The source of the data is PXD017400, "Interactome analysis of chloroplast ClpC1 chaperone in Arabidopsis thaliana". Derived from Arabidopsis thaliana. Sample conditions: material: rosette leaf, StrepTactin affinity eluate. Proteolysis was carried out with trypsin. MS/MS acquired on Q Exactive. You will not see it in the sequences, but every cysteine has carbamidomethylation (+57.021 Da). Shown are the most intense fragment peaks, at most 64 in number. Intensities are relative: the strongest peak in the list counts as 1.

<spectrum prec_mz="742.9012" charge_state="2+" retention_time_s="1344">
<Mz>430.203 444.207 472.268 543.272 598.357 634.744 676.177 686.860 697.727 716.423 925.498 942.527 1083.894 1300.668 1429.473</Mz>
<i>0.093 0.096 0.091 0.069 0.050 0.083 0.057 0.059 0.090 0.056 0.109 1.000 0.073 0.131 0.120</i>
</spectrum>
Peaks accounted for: 942.527 = y9+, 925.498 = y9-NH3+, 444.207 = b4+, 543.272 = b5+
Assignment: INSEVVNISLPDGK
Conf.: 0.60
Close rivals: something unlisted, 0.40
Observed mass: 1483.788 Da